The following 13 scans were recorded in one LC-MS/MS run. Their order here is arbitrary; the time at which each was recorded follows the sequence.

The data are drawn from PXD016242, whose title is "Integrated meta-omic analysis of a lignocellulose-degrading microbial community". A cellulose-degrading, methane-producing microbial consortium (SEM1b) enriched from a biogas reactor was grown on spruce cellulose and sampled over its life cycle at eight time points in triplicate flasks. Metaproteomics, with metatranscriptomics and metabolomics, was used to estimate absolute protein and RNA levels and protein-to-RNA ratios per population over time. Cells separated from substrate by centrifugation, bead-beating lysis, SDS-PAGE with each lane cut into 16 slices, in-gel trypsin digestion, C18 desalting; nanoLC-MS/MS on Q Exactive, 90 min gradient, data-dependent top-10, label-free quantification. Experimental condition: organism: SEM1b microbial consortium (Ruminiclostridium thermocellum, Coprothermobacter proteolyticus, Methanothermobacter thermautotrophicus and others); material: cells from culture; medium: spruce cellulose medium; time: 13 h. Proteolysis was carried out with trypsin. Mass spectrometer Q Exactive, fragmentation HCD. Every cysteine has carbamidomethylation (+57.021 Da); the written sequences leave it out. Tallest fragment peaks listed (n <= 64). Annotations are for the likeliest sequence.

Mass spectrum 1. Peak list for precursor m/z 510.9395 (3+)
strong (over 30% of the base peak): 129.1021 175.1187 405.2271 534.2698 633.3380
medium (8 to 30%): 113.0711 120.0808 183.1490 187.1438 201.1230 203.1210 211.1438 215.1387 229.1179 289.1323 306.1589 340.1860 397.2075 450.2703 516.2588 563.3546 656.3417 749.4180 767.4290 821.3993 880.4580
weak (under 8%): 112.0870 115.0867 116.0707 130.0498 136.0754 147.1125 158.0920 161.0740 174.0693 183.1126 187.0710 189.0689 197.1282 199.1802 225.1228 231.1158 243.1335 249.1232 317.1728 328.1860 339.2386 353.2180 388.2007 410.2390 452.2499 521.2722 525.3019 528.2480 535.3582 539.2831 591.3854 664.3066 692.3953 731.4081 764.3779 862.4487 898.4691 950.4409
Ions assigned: 112.0870 is imm(R-NH3) | 158.0920 is y1-NH3 | 161.0740 is int. GM-CO | 175.1187 is y1 | 183.1490 is int. PL-CO | 187.0710 is int. EG | 189.0689 is int. GM | 201.1230 is int. VE-CO | 203.1210 is int. MV-CO | 211.1438 is int. PL | 215.1387 is a2 | 225.1228 is b2-H2O | 229.1179 is int. VE | 231.1158 is int. MV | 243.1335 is b2 | 289.1323 is y2-NH3 | 306.1589 is y2 | 317.1728 is y5 2+ | 328.1860 is int. VEV | 339.2386 is int. LKP | 340.1860 is int. PLE | 353.2180 is b3-H2O | 388.2007 is y3-NH3 | 397.2075 is int. PLEG | 405.2271 is y3 | 450.2703 is b4-H2O | 516.2588 is y4-H2O | 528.2480 is int. PLEGM | 534.2698 is y4 | 563.3546 is b5-H2O | 633.3380 is y5 | 692.3953 is b6-H2O | 749.4180 is b7-H2O | 764.3779 is y6 | 767.4290 is b7 | 821.3993 is y7 | 880.4580 is b8-H2O | 898.4691 is b8 | 950.4409 is y8
Leading candidate: ELKPLEGMVEVMR
Est. probability: 0.99
Recorded at 30.4 min

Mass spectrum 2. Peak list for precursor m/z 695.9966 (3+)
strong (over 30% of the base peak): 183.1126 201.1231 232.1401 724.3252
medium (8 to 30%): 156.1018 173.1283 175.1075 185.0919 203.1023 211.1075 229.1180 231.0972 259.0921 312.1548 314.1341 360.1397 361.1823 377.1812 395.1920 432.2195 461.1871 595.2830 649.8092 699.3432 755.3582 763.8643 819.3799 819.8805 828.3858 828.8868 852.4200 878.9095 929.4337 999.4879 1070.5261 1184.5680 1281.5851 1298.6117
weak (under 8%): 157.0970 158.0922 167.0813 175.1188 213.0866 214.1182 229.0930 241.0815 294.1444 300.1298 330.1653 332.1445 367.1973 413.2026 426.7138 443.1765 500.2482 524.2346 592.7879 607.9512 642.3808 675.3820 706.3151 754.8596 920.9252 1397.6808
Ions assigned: 158.0922 is y1-NH3 | 175.1075 is int. TT-CO | 175.1188 is y1 | 185.0919 is int. TT-H2O | 201.1231 is a2 | 203.1023 is int. TT | 211.1075 is b2-H2O | 213.0866 is int. TE-H2O | 214.1182 is int. VN | 229.0930 is int. NN | 229.1180 is b2 | 231.0972 is int. TE | 232.1401 is y2 | 241.0815 is int. EE-H2O | 259.0921 is int. EE | 300.1298 is int. NNA | 312.1548 is b3-H2O | 314.1341 is int. TTE-H2O | 330.1653 is b3 | 332.1445 is int. TTE | 360.1397 is int. TEE | 361.1823 is y3 | 413.2026 is b4-H2O | 426.7138 is y7 2+ | 432.2195 is y4 | 461.1871 is int. TTEE | 500.2482 is y8 2+ | 592.7879 is y10 2+ | 595.2830 is y5 | 649.8092 is y11 2+ | 699.3432 is y12 2+ | 706.3151 is y6-H2O | 724.3252 is y6 | 754.8596 is y13-H2O 2+ | 755.3582 is y13-NH3 2+ | 763.8643 is y13 2+ | 819.8805 is y14-NH3 2+ | 828.3858 is y14 2+ | 828.8868 is y14 2+ isotope | 852.4200 is y7 | 878.9095 is y15 2+ | 920.9252 is y16-NH3 2+ | 929.4337 is y16 2+ | 999.4879 is y8 | 1070.5261 is y9 | 1184.5680 is y10 | 1281.5851 is y11-NH3 | 1298.6117 is y11 | 1397.6808 is y12
Leading candidate: EVTTEEVNNAFKEYAEGR
Est. probability: 0.99
Recorded at 27.0 min

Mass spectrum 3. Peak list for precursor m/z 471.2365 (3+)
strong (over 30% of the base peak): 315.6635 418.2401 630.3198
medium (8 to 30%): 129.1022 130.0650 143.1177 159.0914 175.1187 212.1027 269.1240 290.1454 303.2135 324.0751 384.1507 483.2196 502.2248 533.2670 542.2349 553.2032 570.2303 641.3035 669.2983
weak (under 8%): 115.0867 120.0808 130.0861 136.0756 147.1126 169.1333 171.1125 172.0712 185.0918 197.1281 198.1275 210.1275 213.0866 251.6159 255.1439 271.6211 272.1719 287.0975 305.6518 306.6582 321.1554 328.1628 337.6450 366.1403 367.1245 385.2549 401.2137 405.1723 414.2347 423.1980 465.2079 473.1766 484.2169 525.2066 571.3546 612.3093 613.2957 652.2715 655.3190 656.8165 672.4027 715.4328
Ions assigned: 129.1022 is y1-H2O | 130.0861 is y1-NH3 | 147.1126 is y1 | 159.0914 is imm(W) | 169.1333 is a2 | 172.0712 is int. NG | 185.0918 is int. PD-CO | 197.1281 is b2 | 212.1027 is int. PN | 213.0866 is int. PD | 269.1240 is int. PNG | 287.0975 is int. NGD | 303.2135 is y2 | 306.6582 is y5-H2O 2+ | 315.6635 is y5 2+ | 384.1507 is int. PNGD | 401.2137 is y3-NH3 | 418.2401 is y3 | 465.2079 is b5-H2O | 473.1766 is int. NGDW | 483.2196 is b5 | 484.2169 is int. PDDR | 533.2670 is y4 | 570.2303 is int. PNGDW | 612.3093 is y5-H2O | 613.2957 is y5-NH3 | 630.3198 is y5 | 641.3035 is a6 | 652.2715 is b6-NH3 | 656.8165 is y11 2+ | 669.2983 is b6
Leading candidate: VPNGDWIPDDRK
Est. probability: 0.99
Recorded at 16.0 min

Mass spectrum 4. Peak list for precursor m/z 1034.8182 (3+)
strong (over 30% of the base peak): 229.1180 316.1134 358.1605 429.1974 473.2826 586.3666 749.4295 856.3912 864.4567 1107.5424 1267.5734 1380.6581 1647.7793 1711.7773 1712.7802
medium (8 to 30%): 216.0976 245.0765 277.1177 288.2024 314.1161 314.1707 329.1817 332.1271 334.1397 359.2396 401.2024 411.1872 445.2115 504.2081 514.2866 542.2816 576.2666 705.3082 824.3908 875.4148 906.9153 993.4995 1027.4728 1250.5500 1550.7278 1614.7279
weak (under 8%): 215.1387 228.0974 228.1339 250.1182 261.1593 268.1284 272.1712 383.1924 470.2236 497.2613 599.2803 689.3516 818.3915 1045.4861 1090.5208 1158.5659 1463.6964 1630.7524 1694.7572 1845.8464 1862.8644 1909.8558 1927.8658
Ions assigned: 215.1387 is int. TI | 216.0976 is int. NT | 228.1339 is int. IN | 229.1180 is b2 | 245.0765 is int. DE | 261.1593 is int. IF | 277.1177 is int. FE | 288.2024 is y2 | 314.1161 is int. PSM(+15.99)-H2O | 314.1707 is int. EAI | 316.1134 is int. DEA | 329.1817 is int. TIN | 332.1271 is int. PSM(+15.99) | 334.1397 is int. FEG | 358.1605 is b3 | 359.2396 is y3 | 401.2024 is a4 | 411.1872 is b4-H2O | 429.1974 is b4 | 445.2115 is int. PSM(+15.99)L | 473.2826 is y4 | 514.2866 is a5 | 542.2816 is b5 | 586.3666 is y5 | 689.3516 is b6 | 749.4295 is y6 | 818.3915 is b7 | 824.3908 is y14-CH4SO 2+ | 856.3912 is y14 2+ | 864.4567 is y7 | 875.4148 is b8 | 906.9153 is y15 2+ | 993.4995 is y8 | 1045.4861 is b10-H2O | 1090.5208 is y9-NH3 | 1107.5424 is y9 | 1158.5659 is b11-H2O | 1250.5500 is y10-NH3 | 1267.5734 is y10 | 1380.6581 is y11 | 1463.6964 is y12-CH4SO | 1550.7278 is y13-CH4SO | 1614.7279 is y13 | 1647.7793 is y14-CH4SO | 1694.7572 is y14-NH3 | 1711.7773 is y14 | 1712.7802 is y14 isotope | 1862.8644 is y16-CH4SO | 1909.8558 is y16-NH3
Leading candidate: LDEAIFEGSTINTPSM(+15.99)LCNEDYLNALR
Est. probability: 0.99
Recorded at 50.7 min

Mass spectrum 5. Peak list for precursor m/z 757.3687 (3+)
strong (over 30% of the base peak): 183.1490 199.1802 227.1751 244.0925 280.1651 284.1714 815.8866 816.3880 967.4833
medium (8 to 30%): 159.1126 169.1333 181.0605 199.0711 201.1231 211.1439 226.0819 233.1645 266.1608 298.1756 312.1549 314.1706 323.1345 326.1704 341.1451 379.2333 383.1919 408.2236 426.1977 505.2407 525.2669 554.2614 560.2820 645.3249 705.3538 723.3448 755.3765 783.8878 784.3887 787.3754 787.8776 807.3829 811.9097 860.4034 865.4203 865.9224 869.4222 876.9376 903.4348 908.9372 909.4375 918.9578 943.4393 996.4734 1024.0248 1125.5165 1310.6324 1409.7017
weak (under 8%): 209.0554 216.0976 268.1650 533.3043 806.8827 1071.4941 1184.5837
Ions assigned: 216.0976 is a2 | 226.0819 is b2-H2O | 244.0925 is b2 | 266.1608 is y2-H2O | 268.1650 is int. GPL | 280.1651 is int. PIS-H2O | 284.1714 is y2 | 298.1756 is int. PIS | 323.1345 is b3-H2O | 326.1704 is int. PLD | 341.1451 is b3 | 383.1919 is int. GPLD | 560.2820 is y4 | 723.3448 is y5 | 755.3765 is y12-CH4SO 2+ | 783.8878 is y13-CH4SO 2+ | 784.3887 is y13-CH4SO 2+ isotope | 787.3754 is y12 2+ | 787.8776 is y12 2+ isotope | 806.8827 is y13-H2O 2+ | 807.3829 is y13-H2O 2+ isotope | 815.8866 is y13 2+ | 816.3880 is y13 2+ isotope | 860.4034 is y6 | 865.4203 is y14 2+ | 865.9224 is y14 2+ isotope | 876.9376 is y15-CH4SO 2+ | 908.9372 is y15 2+ | 909.4375 is y15 2+ isotope | 943.4393 is y7-CH4SO | 1071.4941 is y8-CH4SO | 1184.5837 is y9-CH4SO
Leading candidate: ENPISVGPLDLQM(+15.99)HYFEHK
Est. probability: 0.99
Recorded at 28.5 min

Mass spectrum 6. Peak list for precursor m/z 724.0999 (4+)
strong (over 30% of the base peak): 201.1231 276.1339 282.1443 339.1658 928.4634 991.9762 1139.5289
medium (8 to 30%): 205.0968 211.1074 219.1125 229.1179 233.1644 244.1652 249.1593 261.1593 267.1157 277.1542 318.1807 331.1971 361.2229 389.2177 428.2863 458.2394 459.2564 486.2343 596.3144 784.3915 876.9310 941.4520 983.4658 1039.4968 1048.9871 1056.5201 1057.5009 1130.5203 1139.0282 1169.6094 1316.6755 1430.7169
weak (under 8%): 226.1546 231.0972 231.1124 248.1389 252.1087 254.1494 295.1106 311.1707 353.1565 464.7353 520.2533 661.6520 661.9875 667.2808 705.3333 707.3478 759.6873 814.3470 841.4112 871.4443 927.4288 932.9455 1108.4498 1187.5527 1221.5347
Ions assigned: 201.1231 is a2 | 205.0968 is int. GF | 211.1074 is b2-H2O | 226.1546 is y2-H2O | 229.1179 is b2 | 231.0972 is int. TE | 233.1644 is int. FL-CO | 244.1652 is y2 | 248.1389 is int. FQ-CO | 249.1593 is int. LY-CO | 252.1087 is int. NH | 261.1593 is int. FL | 267.1157 is int. YM-CO | 276.1339 is int. FQ | 277.1542 is int. LY | 282.1443 is b3-H2O | 295.1106 is int. YM | 318.1807 is int. GFL | 331.1971 is y3 | 339.1658 is b4-H2O | 353.1565 is int. HGAS | 389.2177 is int. FLQ | 459.2564 is y5 | 464.7353 is y9 2+ | 486.2343 is b5-H2O | 520.2533 is y10-NH3 2+ | 596.3144 is y6 | 661.6520 is y18 3+ | 661.9875 is y18 3+ isotope | 705.3333 is y19 3+ | 707.3478 is y7-NH3 | 759.6873 is y20 3+ | 784.3915 is y14 2+ | 841.4112 is y15 2+ | 871.4443 is y8 | 876.9310 is y16 2+ | 928.4634 is y9 | 932.9455 is y17-NH3 2+ | 941.4520 is y17 2+ | 983.4658 is b17 2+ | 991.9762 is y18 2+ | 1039.4968 is y10-NH3 | 1048.9871 is y19-NH3 2+ | 1056.5201 is y10 | 1057.5009 is y19 2+ | 1130.5203 is y20-NH3 2+ | 1139.0282 is y20 2+ | 1139.5289 is y20 2+ isotope | 1169.6094 is y11 | 1316.6755 is y12 | 1430.7169 is y13
Leading candidate: EVAGFLYMTEANHNFLQGFQHGASPK
Est. probability: 0.99
Recorded at 37.9 min

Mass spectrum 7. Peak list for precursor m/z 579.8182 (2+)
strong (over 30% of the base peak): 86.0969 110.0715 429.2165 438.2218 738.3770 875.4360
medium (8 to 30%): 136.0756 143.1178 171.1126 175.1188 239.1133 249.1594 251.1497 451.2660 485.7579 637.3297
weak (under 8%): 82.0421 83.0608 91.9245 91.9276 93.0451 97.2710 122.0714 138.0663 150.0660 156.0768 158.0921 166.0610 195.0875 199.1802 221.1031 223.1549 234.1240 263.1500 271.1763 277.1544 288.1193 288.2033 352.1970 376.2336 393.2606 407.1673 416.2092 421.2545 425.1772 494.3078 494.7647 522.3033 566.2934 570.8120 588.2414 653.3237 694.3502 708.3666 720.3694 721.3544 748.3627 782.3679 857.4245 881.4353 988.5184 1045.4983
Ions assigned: 86.0969 is imm(L/I) | 110.0715 is imm(H) | 136.0756 is imm(Y) | 143.1178 is a2 | 158.0921 is y1-NH3 | 171.1126 is b2 | 175.1188 is y1 | 221.1031 is int. HT-H2O | 223.1549 is int. IH-CO | 239.1133 is int. HT | 249.1594 is int. YL-CO | 251.1497 is int. IH | 271.1763 is y2-NH3 | 277.1544 is int. YL | 288.1193 is int. TAD | 288.2033 is y2 | 352.1970 is int. IHT | 393.2606 is a4 | 421.2545 is b4 | 425.1772 is int. HTAD | 429.2165 is y7-H2O 2+ | 438.2218 is y7 2+ | 451.2660 is y3 | 485.7579 is y8-H2O 2+ | 494.3078 is a5 | 494.7647 is y8 2+ | 522.3033 is b5 | 566.2934 is y4 | 570.8120 is parent-H2O 2+ | 637.3297 is y5 | 708.3666 is b7 | 720.3694 is y6-H2O | 721.3544 is y6-NH3 | 738.3770 is y6 | 857.4245 is y7-H2O | 875.4360 is y7 | 988.5184 is y8
Leading candidate: GLIHTADYLR
Est. probability: 0.99
Recorded at 17.6 min

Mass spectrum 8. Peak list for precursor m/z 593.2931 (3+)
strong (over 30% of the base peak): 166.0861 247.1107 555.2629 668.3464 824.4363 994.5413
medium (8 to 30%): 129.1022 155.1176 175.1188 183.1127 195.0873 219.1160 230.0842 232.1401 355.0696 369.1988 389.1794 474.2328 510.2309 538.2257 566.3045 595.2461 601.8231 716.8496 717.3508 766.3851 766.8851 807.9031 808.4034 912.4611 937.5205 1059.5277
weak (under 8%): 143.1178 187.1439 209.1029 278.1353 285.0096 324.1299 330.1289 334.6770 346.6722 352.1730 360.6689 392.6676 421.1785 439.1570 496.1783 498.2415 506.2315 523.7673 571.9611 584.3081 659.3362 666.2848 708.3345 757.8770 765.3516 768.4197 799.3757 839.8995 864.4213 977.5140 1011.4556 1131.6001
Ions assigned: 175.1188 is y1 | 183.1127 is b2-CH4SO | 195.0873 is int. HG | 209.1029 is int. AH | 219.1160 is a2 | 232.1401 is y2 | 247.1107 is b2 | 278.1353 is y5 2+ | 324.1299 is int. DAH | 330.1289 is int. VDD | 334.6770 is y6 2+ | 352.1730 is y3-NH3 | 369.1988 is y3 | 392.6676 is b7 2+ | 421.1785 is b8 2+ | 439.1570 is int. DDAH | 498.2415 is y4 | 506.2315 is b10 2+ | 555.2629 is y5 | 566.3045 is y11 2+ | 571.9611 is parent-CH4SO 3+ | 601.8231 is y12 2+ | 659.3362 is y13 2+ | 668.3464 is y6 | 708.3345 is y14-NH3 2+ | 716.8496 is y14 2+ | 717.3508 is y14 2+ isotope | 757.8770 is y15-NH3 2+ | 766.3851 is y15 2+ | 766.8851 is y15 2+ isotope | 807.9031 is y16-CH4SO 2+ | 808.4034 is y16-CH4SO 2+ isotope | 824.4363 is y8 | 839.8995 is y16 2+ | 937.5205 is y9 | 977.5140 is y10-NH3 | 994.5413 is y10 | 1011.4556 is b10 | 1131.6001 is y11
Leading candidate: VM(+15.99)VDDAHGLGVIGEHGR
Est. probability: 0.99
Recorded at 14.9 min

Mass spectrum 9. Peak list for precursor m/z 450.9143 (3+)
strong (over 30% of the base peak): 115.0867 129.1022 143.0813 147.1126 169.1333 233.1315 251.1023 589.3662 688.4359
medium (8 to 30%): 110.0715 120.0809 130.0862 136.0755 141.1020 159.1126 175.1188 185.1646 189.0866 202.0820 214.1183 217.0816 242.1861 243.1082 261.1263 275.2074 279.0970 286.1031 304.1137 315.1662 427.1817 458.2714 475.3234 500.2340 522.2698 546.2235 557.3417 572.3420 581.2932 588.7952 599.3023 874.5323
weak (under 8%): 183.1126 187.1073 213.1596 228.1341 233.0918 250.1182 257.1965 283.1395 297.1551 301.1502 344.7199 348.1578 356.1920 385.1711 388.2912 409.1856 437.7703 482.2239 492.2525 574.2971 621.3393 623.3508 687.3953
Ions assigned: 129.1022 is y1-H2O | 130.0862 is y1-NH3 | 147.1126 is y1 | 233.1315 is a2 | 257.1965 is y2-H2O | 261.1263 is b2 | 275.2074 is y2 | 283.1395 is int. VNS-H2O | 286.1031 is int. SES-H2O | 297.1551 is int. NSL-H2O | 301.1502 is int. VNS | 304.1137 is int. SES | 315.1662 is int. NSL | 344.7199 is y6 2+ | 348.1578 is b3 | 388.2912 is y3 | 437.7703 is y8 2+ | 475.3234 is y4 | 500.2340 is b5-CH4SO | 546.2235 is b5-H2O | 572.3420 is y5-NH3 | 589.3662 is y5 | 599.3023 is b6-CH4SO | 688.4359 is y6 | 874.5323 is y8
Leading candidate: M(+15.99)ISESVVNSLKK
Est. probability: 0.99
Recorded at 14.9 min

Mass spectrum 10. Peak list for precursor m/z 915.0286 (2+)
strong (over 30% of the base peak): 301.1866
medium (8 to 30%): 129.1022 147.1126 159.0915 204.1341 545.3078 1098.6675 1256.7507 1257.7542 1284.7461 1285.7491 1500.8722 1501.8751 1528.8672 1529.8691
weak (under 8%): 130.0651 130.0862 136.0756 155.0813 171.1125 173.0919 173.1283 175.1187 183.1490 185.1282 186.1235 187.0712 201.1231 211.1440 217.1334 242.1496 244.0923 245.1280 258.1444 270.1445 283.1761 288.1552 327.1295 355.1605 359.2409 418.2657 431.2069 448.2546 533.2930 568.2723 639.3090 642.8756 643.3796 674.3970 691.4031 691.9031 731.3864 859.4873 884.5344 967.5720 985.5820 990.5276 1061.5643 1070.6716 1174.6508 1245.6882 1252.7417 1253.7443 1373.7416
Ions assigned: 129.1022 is y1-H2O | 130.0862 is y1-NH3 | 147.1126 is y1 | 155.0813 is int. PG | 159.0915 is imm(W) | 171.1125 is int. IG | 173.1283 is a2 | 183.1490 is int. PI-CO | 186.1235 is y2-H2O | 201.1231 is b2 | 204.1341 is y2 | 211.1440 is int. PI | 217.1334 is int. PF-CO | 245.1280 is int. PF | 258.1444 is b3 | 283.1761 is y3-H2O | 301.1866 is y3 | 431.2069 is int. WPF | 448.2546 is y4 | 545.3078 is y5 | 642.8756 is b11 2+ | 643.3796 is b11 2+ isotope | 674.3970 is b6 | 691.4031 is b12 2+ | 691.9031 is b12 2+ isotope | 731.3864 is y6 | 884.5344 is b8 | 967.5720 is b9-H2O | 985.5820 is b9 | 1070.6716 is a10 | 1098.6675 is b10 | 1256.7507 is a11 | 1257.7542 is a11 isotope | 1284.7461 is b11 | 1285.7491 is b11 isotope | 1500.8722 is a13 | 1501.8751 is a13 isotope | 1528.8672 is b13 | 1529.8691 is b13 isotope
Leading candidate: SIGLFRPITIWPFPGK
Est. probability: 0.99
Recorded at 49.6 min

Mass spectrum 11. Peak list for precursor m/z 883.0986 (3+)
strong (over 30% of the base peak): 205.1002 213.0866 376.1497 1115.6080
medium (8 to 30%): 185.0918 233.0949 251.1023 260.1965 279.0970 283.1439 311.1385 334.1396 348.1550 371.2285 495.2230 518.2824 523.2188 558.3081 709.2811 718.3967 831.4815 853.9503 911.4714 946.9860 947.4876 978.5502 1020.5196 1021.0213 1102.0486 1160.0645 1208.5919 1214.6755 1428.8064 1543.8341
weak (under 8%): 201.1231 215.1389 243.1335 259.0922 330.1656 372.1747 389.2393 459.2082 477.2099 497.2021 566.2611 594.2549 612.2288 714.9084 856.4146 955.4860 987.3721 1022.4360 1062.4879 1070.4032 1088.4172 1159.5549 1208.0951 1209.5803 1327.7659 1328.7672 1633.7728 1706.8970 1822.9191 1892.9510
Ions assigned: 185.0918 is int. PD-CO | 201.1231 is int. IS | 205.1002 is a2 | 213.0866 is int. PD | 215.1389 is int. TI | 233.0949 is b2 | 243.1335 is int. LE | 251.1023 is int. DY-CO | 259.0922 is int. EE | 260.1965 is y2 | 279.0970 is int. DY | 283.1439 is int. YF-CO | 311.1385 is int. YF | 330.1656 is int. DTI | 334.1396 is int. FAD | 371.2285 is y3-H2O | 372.1747 is int. LEE | 376.1497 is int. PDY | 389.2393 is y3 | 459.2082 is int. SLEE | 497.2021 is int. DYFA | 518.2824 is y4 | 523.2188 is int. PDYF | 558.3081 is y9 2+ | 594.2549 is int. PDYFA | 709.2811 is int. PDYFAD | 714.9084 is y12 2+ | 718.3967 is y6 | 831.4815 is y7 | 853.9503 is y14 2+ | 911.4714 is y15 2+ | 946.9860 is y16 2+ | 947.4876 is y16 2+ isotope | 978.5502 is y8 | 1020.5196 is y17 2+ | 1021.0213 is y17 2+ isotope | 1102.0486 is y18 2+ | 1115.6080 is y9 | 1159.5549 is y19 2+ | 1160.0645 is y19 2+ isotope | 1208.0951 is y20 2+ | 1208.5919 is y20 2+ isotope | 1214.6755 is y10 | 1327.7659 is y11 | 1328.7672 is y11 isotope | 1428.8064 is y12 | 1543.8341 is y13 | 1706.8970 is y14 | 1892.9510 is y16
Leading candidate: TMPDYFADYDTIVHFISLEELK
Est. probability: 0.90
Recorded at 64.4 min

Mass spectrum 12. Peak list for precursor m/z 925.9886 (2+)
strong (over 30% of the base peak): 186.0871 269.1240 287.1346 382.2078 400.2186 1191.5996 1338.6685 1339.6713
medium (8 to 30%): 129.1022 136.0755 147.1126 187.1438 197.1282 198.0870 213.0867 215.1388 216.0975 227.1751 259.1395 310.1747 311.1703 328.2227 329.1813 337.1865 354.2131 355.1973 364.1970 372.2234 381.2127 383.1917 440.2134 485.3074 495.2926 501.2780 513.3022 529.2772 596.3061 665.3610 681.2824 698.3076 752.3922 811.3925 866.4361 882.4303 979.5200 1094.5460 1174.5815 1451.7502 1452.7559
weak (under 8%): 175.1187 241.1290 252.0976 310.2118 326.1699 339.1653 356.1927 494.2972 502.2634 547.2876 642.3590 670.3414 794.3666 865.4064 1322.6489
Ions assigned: 129.1022 is y1-H2O | 136.0755 is imm(Y) | 147.1126 is y1 | 186.0871 is b2 | 187.1438 is int. TL-CO | 197.1282 is int. TL-H2O | 198.0870 is int. NT-H2O | 213.0867 is int. PD | 215.1388 is int. TL | 216.0975 is int. NT | 227.1751 is int. LI | 259.1395 is a3 | 269.1240 is b3-H2O | 287.1346 is b3 | 310.1747 is y2 | 310.2118 is int. TLI-H2O | 311.1703 is int. NTL-H2O | 326.1699 is int. PDL | 328.2227 is int. TLI | 329.1813 is int. NTL | 356.1927 is int. GNIA | 372.2234 is a4 | 381.2127 is y3 | 382.2078 is b4-H2O | 383.1917 is b4-NH3 | 400.2186 is b4 | 440.2134 is int. PDLN | 485.3074 is a5 | 494.2972 is y4 | 495.2926 is b5-H2O | 513.3022 is b5 | 596.3061 is y11 2+ | 642.3590 is b6-H2O | 665.3610 is y6 | 752.3922 is y7 | 866.4361 is y8 | 979.5200 is y9 | 1094.5460 is y10 | 1174.5815 is y11-NH3 | 1191.5996 is y11 | 1338.6685 is y12 | 1339.6713 is b13-H2O | 1451.7502 is y13 | 1452.7559 is b14-H2O
Leading candidate: ANTLIFPDLNSGNIAYK
Est. probability: 0.99
Recorded at 40.9 min

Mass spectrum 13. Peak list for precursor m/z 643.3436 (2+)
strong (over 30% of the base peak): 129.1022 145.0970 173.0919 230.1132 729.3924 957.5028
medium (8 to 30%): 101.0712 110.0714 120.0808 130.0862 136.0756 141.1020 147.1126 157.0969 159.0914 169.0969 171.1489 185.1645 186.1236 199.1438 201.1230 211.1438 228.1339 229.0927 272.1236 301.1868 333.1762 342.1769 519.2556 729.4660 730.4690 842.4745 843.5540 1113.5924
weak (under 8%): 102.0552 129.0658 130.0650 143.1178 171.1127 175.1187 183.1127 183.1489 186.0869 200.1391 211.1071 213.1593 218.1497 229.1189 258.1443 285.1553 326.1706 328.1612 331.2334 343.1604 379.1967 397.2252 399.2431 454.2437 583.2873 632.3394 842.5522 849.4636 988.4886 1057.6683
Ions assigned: 101.0712 is int. AG-CO | 102.0552 is imm(E) | 129.0658 is int. AG | 129.1022 is y1-H2O | 130.0862 is y1-NH3 | 145.0970 is a2 | 147.1126 is y1 | 157.0969 is int. GV | 159.0914 is imm(W) | 173.0919 is b2 | 183.1489 is int. LP-CO | 201.1230 is int. DL-CO | 211.1438 is int. LP | 228.1339 is int. AGV | 229.1189 is int. DL | 230.1132 is b3 | 258.1443 is y2-H2O | 272.1236 is int. GVD | 326.1706 is int. DLP | 333.1762 is y3 | 343.1604 is int. AGVD | 397.2252 is int. PLW | 454.2437 is int. PLWG | 519.2556 is y4 | 583.2873 is int. PLWGE | 632.3394 is y5 | 729.3924 is y6 | 842.4745 is y7 | 957.5028 is y8 | 1113.5924 is y10
Leading candidate: TAGVDLPLWGEK
Est. probability: 0.99
Recorded at 35.1 min